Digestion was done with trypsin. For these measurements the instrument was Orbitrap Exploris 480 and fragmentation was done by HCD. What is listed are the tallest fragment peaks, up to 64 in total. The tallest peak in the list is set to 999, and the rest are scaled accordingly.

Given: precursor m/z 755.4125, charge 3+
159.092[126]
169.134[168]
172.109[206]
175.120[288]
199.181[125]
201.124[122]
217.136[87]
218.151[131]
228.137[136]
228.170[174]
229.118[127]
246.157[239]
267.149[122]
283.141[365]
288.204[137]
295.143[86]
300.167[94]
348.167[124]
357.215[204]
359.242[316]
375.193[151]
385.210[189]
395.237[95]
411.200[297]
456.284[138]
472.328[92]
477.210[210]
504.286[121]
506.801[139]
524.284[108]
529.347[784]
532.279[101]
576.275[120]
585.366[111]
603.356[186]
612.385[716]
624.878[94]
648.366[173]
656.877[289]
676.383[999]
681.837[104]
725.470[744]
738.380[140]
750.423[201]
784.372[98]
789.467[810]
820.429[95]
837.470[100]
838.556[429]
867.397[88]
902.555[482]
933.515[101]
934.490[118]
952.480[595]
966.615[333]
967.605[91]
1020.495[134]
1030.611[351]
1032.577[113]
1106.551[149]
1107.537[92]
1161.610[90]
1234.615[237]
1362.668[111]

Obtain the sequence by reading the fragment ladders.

The precursor's neutral mass is 2263.216 Da, given m/z 755.4125 and charge 3+.

y ladder as read from the C-terminus, with water plus a proton (19.018) as the base:
y1 175.120: +156.102 = R
y2 246.157: +71.037 = A
y3 359.242: +113.085 = L/I
y4 472.328: +113.086 = L/I
y5 529.347: +57.019 = G
y6 676.383: +147.036 = M(+15.99)
y7 789.467: +113.084 = L/I
y8 902.555: +113.088 = L/I
y9 1030.611: +128.056 = Q
Between the last y ion and the whole peptide (MH+): 1233.61 = a gap of unknown composition

b-ion ladder, read starting at the N-terminus, from a single proton (1.007):
b2 228.170: +227.163 = a gap that may be K + V (this step gives no order)
b3 357.215: +129.045 = E
b4 456.284: +99.069 = V
b5 603.356: +147.072 = F
b6 750.423: +147.067 = F
b8 952.480: +202.057 = a gap that may be D + S (this step gives no order)
b10 1106.551: +154.071 = a gap that may be G + P (this step gives no order)
b11 1234.615: +128.064 = Q
b12 1362.668: +128.053 = Q

These steps get as far as <gap 227.163>EVFF<gap 202.057><gap 154.071>QQLLM[+15.9949]GLLAR, leaving the gaps open. L stands for leucine or isoleucine, which have the same mass.

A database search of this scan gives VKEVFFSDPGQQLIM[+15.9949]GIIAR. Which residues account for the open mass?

227.163 = VK (calculated 227.163)
202.057 = SD (calculated 202.059)
154.071 = PG (calculated 154.074)
The peptide's calculated mass is 2263.203 Da.

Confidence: 0.99
Annotation: 175.120 y_1 +R | 246.157 y_2 +A | 359.242 y_3 +I | 472.328 y_4 +I | 529.347 y_5 +G | 676.383 y_6 +M[+15.9949] | 789.467 y_7 +I | 395.237 y_7²⁺ | 902.555 y_8 +L | 1030.611 y_9 +Q | 656.877 y_12²⁺ +PGQ | 228.170 b_2 +VK | 357.215 b_3 +E | 456.284 b_4 +V | 603.356 b_5 +F | 750.423 b_6 +F | 952.480 b_8 +SD | 1106.551 b_10 +PG | 1234.615 b_11 +Q | 1362.668 b_12 +Q | 681.837 b_12²⁺ | 738.380 b_13²⁺ +L | 612.385 y_6-CH4SO | 725.470 y_7-CH4SO | 838.556 y_8-CH4SO | 966.615 y_9-CH4SO | 624.878 y_12-CH4SO²⁺ | 648.366 y_12-NH3²⁺ | 820.429 b_7-NH3 | 201.124 EV-CO internal | 229.118 EV internal | 267.149 FF-CO internal | 283.141 PGQ internal | 295.143 FF internal | 411.200 PGQQ internal | 504.286 KEVF internal | 524.284 PGQQL internal